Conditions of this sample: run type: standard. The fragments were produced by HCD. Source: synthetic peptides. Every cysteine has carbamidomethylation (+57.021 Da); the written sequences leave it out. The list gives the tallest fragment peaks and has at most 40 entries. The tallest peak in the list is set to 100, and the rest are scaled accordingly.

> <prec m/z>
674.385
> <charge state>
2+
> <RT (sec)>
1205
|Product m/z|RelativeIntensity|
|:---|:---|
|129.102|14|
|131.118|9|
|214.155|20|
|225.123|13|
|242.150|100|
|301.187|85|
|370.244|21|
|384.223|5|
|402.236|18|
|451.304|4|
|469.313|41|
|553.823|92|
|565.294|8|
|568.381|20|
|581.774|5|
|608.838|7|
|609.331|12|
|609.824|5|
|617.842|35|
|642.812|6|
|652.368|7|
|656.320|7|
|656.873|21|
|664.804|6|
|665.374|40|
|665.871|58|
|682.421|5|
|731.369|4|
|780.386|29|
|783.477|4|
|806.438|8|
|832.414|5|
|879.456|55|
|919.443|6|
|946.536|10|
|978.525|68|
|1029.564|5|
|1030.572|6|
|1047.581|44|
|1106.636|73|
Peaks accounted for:
ion	m/z
y3 +PGK	301.19
y4 +T	402.24
y5 +Y	565.29
y7 +NT	780.39
y8 +V	879.46
y9 +V	978.53
y11 2+ +QK	617.84
b2 +IQ	242.15
b3 +K	370.24
b4 +V	469.31
b5 +V	568.38
b6 +N	682.42
b7 +T	783.48
b8 +Y	946.54
b9 +T	1047.58
y1-H2O	129.10
y4-H2O	384.22
y11-H2O 2+	608.84
y11-NH3 2+	609.33
b2-NH3	225.12
b4-H2O	451.30
b9-H2O	1029.56
a2	214.16
p-H2O 2+	665.37
p-NH3 2+	665.87
b9-H2O iso1	1030.57
Assignment: IQKVVNTYTPGK
Certainty: very high, 99%
Not ruled out: none in contention
Molecular formula: C61H102N16O18
Calculated monoisotopic mass: 1346.7558 Da
Intensity explained: 74%
Bonds covered: 9 of 11
Stretches of unproven order: P10-K12